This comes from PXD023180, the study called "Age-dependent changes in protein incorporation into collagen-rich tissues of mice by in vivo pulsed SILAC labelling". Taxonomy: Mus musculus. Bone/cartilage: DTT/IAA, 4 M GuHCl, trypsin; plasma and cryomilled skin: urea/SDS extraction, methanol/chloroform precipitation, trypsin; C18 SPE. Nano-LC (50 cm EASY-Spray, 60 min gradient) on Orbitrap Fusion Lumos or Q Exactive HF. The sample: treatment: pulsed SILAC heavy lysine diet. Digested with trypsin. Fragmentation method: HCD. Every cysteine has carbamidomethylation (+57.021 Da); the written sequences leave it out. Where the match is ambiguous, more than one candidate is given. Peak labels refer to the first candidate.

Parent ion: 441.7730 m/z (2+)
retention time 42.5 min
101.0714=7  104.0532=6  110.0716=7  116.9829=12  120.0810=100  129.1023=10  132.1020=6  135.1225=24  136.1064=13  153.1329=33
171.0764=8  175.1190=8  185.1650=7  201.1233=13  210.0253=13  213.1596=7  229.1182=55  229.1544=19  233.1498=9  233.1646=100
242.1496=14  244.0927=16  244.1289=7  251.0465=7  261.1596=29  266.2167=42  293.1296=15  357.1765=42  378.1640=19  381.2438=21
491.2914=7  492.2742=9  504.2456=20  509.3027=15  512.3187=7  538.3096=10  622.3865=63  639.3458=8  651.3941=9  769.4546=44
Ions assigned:
m/z 153.1329: y1+ +K[Label:13C(6)]
m/z 266.2167: y2+ +I
m/z 381.2438: y3+ +D
m/z 509.3027: y4+ +Q
m/z 622.3865: y5+ +L
m/z 769.4546: y6+ +F
m/z 261.1596: b2+ +IF
m/z 135.1225: y1-H2O+
m/z 136.1064: y1-NH3+
m/z 491.2914: y4-H2O+
m/z 492.2742: y4-NH3+
m/z 233.1646: a2+
m/z 201.1233: DI-CO internal
m/z 229.1182: DI internal
m/z 242.1496: LQ internal
m/z 244.0927: QD internal
m/z 357.1765: LQD internal
m/z 504.2456: FLQD internal
m/z 101.0714: imm. Q
m/z 120.0810: imm. F
Peptide candidates: {"IFLQDIK[Label:13C(6)]": "near certain, 99%"}
Calculated mass: 881.5318 Da; Explained intensity: 77%; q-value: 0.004; Source protein: Ferritin heavy chain (Fth1, P09528); Organism: Mus musculus